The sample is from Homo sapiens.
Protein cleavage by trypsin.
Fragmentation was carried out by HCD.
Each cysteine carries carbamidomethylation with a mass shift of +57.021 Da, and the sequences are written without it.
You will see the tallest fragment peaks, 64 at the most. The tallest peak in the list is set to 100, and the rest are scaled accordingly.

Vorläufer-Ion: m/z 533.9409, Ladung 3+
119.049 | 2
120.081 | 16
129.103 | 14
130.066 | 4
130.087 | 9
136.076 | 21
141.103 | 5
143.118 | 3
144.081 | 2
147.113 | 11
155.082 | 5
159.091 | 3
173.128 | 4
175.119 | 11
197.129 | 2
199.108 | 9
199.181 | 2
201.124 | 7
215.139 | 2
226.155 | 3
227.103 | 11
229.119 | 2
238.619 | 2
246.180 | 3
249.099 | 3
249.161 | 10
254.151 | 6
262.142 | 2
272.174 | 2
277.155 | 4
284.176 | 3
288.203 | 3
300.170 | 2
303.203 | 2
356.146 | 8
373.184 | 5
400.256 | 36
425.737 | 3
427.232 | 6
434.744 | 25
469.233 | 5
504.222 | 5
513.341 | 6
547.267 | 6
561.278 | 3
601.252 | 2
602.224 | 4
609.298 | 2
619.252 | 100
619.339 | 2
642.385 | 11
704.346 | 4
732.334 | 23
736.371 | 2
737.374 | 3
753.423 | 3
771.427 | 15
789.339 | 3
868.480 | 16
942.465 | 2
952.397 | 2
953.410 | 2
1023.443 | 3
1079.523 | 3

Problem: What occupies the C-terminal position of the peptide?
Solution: Lysine, symbol K.

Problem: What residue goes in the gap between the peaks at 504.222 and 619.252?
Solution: Difference 115.030, in line with aspartate (D) (residue mass 115.027).

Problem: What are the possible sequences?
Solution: RDTMDLPEELPGVK 0.99

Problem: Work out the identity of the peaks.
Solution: 619.252 -> b5, 400.256 -> y4, 434.744 -> y8^2+, 732.334 -> b6, 868.480 -> y8, 771.427 -> y7, 129.103 -> y1-18, 227.103 -> internal PE, 642.385 -> y6, 147.113 -> y1, 199.108 -> internal PE-28, 130.087 -> y1-17, 356.146 -> internal PEE, 201.124 -> internal DL-28, 513.341 -> y5, 254.151 -> internal PGV, 469.233 -> internal LPEE, 155.082 -> internal PG, 504.222 -> b4, 373.184 -> b3, 602.224 -> b5-17, 704.346 -> a6, 425.737 -> y8-18^2+, 753.423 -> y7-18, 246.180 -> y2, 303.203 -> y3, 229.119 -> internal DL

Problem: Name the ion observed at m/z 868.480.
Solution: The identity of the m/z 868.480 peak is y8: the last 8 residues (PEELPGVK), charge 1+.

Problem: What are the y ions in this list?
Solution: y1, y2, y3, y4, y5, y6, y7 and y8.

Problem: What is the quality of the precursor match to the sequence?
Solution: Error +2.2 ppm vs. calculated m/z 533.9397.